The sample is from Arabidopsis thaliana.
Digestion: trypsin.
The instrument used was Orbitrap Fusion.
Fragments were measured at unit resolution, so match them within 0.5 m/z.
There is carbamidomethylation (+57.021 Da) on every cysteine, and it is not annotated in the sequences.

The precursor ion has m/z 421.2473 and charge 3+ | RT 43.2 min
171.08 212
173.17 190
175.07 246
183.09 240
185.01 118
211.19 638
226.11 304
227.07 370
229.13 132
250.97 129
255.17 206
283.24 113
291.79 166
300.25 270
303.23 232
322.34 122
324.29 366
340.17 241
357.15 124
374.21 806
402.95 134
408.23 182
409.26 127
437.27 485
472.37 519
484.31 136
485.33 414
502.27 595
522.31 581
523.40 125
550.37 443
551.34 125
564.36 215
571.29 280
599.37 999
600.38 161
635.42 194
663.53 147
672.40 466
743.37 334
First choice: IPEPLIPQAGAR
Certainty: secure
Chemical formula: C57H96N16O16
Mass error: +0.8 ppm
Intensity explained: 51%
Residues whose order the peaks leave open: I1-P2, G10-A11
Fragment matches: 175.07 -> y1, 183.09 -> a2, 211.19 -> b2, 229.13 -> y2-NH3, 300.25 -> y6++, 303.23 -> y3, 340.17 -> b3, 357.15 -> y7++ or y4-NH3, 374.21 -> y4, 437.27 -> b4, 484.31 -> y5-H2O, 502.27 -> y5, 550.37 -> b5, 551.34 -> b5 13C, 599.37 -> y6, 600.38 -> y6 13C, 663.53 -> b6